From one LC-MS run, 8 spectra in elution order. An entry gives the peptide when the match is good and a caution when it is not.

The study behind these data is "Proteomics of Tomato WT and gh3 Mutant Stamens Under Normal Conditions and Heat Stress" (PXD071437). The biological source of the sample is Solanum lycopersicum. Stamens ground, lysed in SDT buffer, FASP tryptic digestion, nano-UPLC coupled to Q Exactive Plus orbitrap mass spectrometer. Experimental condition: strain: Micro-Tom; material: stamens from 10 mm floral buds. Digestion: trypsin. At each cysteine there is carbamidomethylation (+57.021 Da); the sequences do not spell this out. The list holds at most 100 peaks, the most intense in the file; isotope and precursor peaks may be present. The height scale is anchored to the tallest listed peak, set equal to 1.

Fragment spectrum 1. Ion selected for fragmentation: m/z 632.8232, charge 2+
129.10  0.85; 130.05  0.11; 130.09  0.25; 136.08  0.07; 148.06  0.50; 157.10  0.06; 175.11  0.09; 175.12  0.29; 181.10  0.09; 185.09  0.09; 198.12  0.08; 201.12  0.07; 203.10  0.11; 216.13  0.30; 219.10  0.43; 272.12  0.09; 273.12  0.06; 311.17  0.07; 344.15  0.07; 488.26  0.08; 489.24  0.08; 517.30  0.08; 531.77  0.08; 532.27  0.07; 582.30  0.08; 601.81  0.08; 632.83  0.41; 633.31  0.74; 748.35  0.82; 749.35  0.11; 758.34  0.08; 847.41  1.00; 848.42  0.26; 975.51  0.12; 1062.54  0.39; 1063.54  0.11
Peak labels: y1 at 175.12, y6 at 748.35, y7 at 847.41, y9 at 1062.54, y9++ at 531.77, y10++ at 582.30, b2 at 203.10, b5 at 517.30, b9 at 975.51, b9++ at 488.26, y2-NH3 at 273.12, b2-H2O at 185.09, b3-H2O at 272.12, a2 at 175.11, p++ at 632.83, SK-H2O internal at 198.12, SK internal at 216.13, VDE internal at 344.15, y9++ isotope at 532.27, y6 isotope at 749.35, y7 isotope at 848.42, y9 isotope at 1063.54
Ranked matches:
1) TTSKVDETLDR	tentative, 60%
2) TTSKVDETVER	tentative, 40%

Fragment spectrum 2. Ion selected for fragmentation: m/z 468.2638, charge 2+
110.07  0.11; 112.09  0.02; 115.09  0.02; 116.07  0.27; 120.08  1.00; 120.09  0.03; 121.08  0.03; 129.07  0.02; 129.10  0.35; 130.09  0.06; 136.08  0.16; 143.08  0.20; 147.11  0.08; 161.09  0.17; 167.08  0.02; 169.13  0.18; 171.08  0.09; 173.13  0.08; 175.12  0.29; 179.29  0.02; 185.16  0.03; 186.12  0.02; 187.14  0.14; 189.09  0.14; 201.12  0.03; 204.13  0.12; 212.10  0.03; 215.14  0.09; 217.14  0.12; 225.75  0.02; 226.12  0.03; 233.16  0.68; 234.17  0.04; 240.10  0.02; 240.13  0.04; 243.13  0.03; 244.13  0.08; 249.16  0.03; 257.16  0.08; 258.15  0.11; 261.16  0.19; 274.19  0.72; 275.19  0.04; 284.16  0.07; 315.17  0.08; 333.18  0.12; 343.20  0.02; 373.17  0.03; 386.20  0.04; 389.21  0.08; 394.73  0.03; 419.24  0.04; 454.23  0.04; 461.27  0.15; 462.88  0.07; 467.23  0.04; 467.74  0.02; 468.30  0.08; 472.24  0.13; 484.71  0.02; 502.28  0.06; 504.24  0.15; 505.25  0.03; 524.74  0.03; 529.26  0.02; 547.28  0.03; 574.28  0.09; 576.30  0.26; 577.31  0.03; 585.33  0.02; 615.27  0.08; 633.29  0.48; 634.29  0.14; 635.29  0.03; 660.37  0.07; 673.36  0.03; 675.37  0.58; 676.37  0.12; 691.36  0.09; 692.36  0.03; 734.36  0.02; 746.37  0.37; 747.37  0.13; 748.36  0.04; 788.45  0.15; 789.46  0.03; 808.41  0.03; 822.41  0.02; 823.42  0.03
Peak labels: y1 at 147.11, y2 at 204.13, y3 at 333.18, y4 at 461.27, y5 at 576.30, y6 at 675.37, y7 at 788.45, y7++ at 394.73, b2 at 261.16, y1-H2O at 129.10, y1-NH3 at 130.09, y2-H2O at 186.12, y3-H2O at 315.17, b7-H2O++ at 386.20, a2 at 233.16, VDK internal at 343.20, DKE internal at 373.17, VDKE internal at 472.24, imm(F) at 120.08, imm(F) isotope at 121.08, a2 isotope at 234.17, y5 isotope at 577.31, y6 isotope at 676.37
Ranked matches:
1) FLVDKEGK	confident, 99%
Calculated mass: 934.5124 Da
Probably mixed in: STIEDDVR, 2+, precursor 467.73. Ions: y1 at 175.12, b2 at 189.09, y2 at 274.19, y3 at 389.21, y4 at 504.24, y5 at 633.29, y6 at 746.37

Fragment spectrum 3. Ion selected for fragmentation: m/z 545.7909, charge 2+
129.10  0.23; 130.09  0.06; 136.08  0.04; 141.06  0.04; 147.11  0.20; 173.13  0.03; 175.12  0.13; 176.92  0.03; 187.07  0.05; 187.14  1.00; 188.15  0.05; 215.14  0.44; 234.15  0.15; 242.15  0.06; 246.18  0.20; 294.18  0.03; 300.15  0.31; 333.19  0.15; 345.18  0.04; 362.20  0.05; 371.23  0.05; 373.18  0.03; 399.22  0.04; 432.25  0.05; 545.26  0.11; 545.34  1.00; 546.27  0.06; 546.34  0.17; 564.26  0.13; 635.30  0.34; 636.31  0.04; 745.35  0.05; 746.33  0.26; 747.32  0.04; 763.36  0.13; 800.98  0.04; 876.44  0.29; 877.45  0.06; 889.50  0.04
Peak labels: y1 at 147.11, y2 at 234.15, y3 at 362.20, y5 at 564.26, y6 at 635.30, y7 at 763.36, y8 at 876.44, b2 at 215.14, y1-H2O at 129.10, y1-NH3 at 130.09, y3-NH3 at 345.18, y7-H2O at 745.35, y7-NH3 at 746.33, y7-H2O++ at 373.18, a2 at 187.14, LQ internal at 242.15, a2 isotope at 188.15, y8 isotope at 877.45
Ranked matches:
1) TLLQASDQSK	confident, 99%
Calculated mass: 1089.5666 Da
Source protein: HP domain-containing protein (LOC101259383, A0A3Q7EWB6)

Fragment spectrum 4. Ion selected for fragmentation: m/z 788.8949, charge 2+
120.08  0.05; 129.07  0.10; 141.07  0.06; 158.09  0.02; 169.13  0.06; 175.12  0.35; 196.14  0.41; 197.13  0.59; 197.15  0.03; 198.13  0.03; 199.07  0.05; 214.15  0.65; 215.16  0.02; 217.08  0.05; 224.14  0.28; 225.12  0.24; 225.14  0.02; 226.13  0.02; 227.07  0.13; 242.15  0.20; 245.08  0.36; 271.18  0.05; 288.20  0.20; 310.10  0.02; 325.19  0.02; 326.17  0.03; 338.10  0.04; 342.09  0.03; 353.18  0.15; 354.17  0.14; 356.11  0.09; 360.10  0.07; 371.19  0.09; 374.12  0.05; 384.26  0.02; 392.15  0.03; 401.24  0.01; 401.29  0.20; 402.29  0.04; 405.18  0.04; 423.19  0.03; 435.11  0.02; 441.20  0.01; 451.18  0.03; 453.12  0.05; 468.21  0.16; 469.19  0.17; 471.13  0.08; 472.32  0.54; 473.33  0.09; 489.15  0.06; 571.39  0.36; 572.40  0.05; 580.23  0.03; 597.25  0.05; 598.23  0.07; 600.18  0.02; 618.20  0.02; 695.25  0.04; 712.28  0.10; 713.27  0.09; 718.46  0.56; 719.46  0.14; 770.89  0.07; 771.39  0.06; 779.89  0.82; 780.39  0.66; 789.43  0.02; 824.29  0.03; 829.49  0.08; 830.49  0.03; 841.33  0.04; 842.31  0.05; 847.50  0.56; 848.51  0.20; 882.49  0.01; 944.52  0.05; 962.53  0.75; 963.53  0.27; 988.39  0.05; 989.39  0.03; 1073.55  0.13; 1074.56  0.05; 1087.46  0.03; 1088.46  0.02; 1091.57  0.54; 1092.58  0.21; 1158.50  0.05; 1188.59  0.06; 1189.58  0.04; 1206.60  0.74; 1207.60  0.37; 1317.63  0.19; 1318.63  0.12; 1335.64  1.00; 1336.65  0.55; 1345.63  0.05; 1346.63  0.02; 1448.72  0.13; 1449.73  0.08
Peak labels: y1 at 175.12, y2 at 288.20, y3 at 401.29, y4 at 472.32, y5 at 571.39, y6 at 718.46, y7 at 847.50, y8 at 962.53, y9 at 1091.57, y10 at 1206.60, y11 at 1335.64, y12 at 1448.72, b2 at 242.15, b3 at 371.19, y1-NH3 at 158.09, y2-NH3 at 271.18, y3-NH3 at 384.26, y7-H2O at 829.49, y8-H2O at 944.52, y9-H2O at 1073.55, y10-H2O at 1188.59, y10-NH3 at 1189.58, y11-H2O at 1317.63, b2-H2O at 224.14, b2-NH3 at 225.12, b3-H2O at 353.18, b3-NH3 at 354.17, b4-H2O at 468.21, b4-NH3 at 469.19, b5-H2O at 597.25, b5-NH3 at 598.23, b6-H2O at 712.28, b6-NH3 at 713.27, b7-H2O at 841.33, b7-NH3 at 842.31, b8-H2O at 988.39, b9-H2O at 1087.46, b10-H2O at 1158.50, a2 at 214.15, p-H2O++ at 779.89, ED-CO internal at 217.08, ED-H2O internal at 227.07, ED internal at 245.08, DED-H2O internal at 342.09, EDE-H2O internal at 356.11, DED internal at 360.10, EDE internal at 374.12, DEF internal at 392.15, EDED internal at 489.15, imm(F) at 120.08, a2 isotope at 215.16, b2-H2O isotope at 225.14, b2-NH3 isotope at 226.13, y3 isotope at 402.29, y4 isotope at 473.33, y5 isotope at 572.40, y6 isotope at 719.46, p-H2O++ isotope at 780.39, y7-H2O isotope at 830.49, y7 isotope at 848.51, y8 isotope at 963.53, b8-H2O isotope at 989.39, y9-H2O isotope at 1074.56, b9-H2O isotope at 1088.46, y9 isotope at 1092.58, y10 isotope at 1207.60, y11-H2O isotope at 1318.63, y11 isotope at 1336.65, y12 isotope at 1449.73
Ranked matches:
1) QLEDEDEFVALLR	confident, 99%
Calculated mass: 1575.7781 Da
Source protein: Annexin (AN34, O81536)

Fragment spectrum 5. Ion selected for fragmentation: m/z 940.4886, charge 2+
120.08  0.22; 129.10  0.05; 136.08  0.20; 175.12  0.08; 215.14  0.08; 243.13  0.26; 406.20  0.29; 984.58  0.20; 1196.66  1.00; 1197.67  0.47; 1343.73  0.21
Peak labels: y1 at 175.12, y9 at 984.58, y11 at 1196.66, y12 at 1343.73, b2 at 243.13, b3 at 406.20, a2 at 215.14, imm(F) at 120.08, imm(Y) at 136.08, y11 isotope at 1197.67
Ranked matches:
1) IEYMFPDAVEVQALVR	fairly confident, 90%
Calculated mass: 1878.9550 Da

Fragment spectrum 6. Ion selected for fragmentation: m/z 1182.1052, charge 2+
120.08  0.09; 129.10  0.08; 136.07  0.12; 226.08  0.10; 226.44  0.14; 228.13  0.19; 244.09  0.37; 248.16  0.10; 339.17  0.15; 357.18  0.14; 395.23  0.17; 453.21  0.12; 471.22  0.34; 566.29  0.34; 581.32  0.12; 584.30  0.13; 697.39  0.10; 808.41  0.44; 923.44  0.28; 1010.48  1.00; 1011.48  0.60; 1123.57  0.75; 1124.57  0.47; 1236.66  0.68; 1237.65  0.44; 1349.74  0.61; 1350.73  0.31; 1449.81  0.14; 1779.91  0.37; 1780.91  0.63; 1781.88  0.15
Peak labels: y2 at 248.16, y3 at 395.23, y7 at 808.41, y8 at 923.44, y9 at 1010.48, y10 at 1123.57, y11 at 1236.66, y12 at 1349.74, y16 at 1779.91, b2 at 244.09, b3 at 357.18, b4 at 471.22, b5 at 584.30, y1-H2O at 129.10, b2-H2O at 226.08, b3-H2O at 339.17, b4-H2O at 453.21, b5-H2O at 566.29, NL internal at 228.13, imm(F) at 120.08, y9 isotope at 1011.48, y10 isotope at 1124.57, y12 isotope at 1350.73, y16 isotope at 1780.91
Ranked matches:
1) ENLNISDEVLLLSDGNLEFTK	confident, 99%
Calculated mass: 2362.1904 Da
Source protein: Glutaredoxin-dependent peroxiredoxin (LOC104644379, A0A3Q7ILP6)

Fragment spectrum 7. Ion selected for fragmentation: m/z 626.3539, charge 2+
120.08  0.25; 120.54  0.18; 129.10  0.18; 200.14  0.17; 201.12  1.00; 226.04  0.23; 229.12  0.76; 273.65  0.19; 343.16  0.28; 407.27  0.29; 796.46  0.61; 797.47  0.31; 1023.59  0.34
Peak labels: y3 at 407.27, y6 at 796.46, y8 at 1023.59, b2 at 229.12, b3 at 343.16, y1-H2O at 129.10, a2 at 201.12, imm(F) at 120.08, y6 isotope at 797.47
Ranked matches:
1) VENIFLEFLK	fairly confident, 90%
Calculated mass: 1250.6911 Da

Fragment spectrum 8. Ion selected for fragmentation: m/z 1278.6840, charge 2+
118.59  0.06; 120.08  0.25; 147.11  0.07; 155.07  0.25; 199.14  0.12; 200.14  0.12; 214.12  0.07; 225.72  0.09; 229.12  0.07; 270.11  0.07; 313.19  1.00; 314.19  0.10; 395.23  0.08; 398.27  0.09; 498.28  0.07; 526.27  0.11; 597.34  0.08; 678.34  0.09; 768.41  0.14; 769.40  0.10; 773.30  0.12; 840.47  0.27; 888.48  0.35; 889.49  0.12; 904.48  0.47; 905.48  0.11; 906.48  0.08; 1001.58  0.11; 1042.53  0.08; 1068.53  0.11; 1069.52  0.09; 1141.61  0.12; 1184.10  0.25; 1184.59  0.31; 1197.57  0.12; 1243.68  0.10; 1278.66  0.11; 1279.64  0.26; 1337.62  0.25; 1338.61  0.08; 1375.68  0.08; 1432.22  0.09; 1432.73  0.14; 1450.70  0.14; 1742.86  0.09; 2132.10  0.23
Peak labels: y1 at 147.11, y6 at 678.34, y8 at 888.48, y9 at 1001.58, y11 at 1243.68, b2 at 199.14, b3 at 313.19, y2-H2O at 200.14, b10-NH3 at 1068.53, b3 isotope at 314.19, y8 isotope at 889.49
Ranked matches:
1) VVNIPNSM[Oxidation]TILDELLPISIEMAK	fairly confident, 90%
Calculated mass: 2555.3590 Da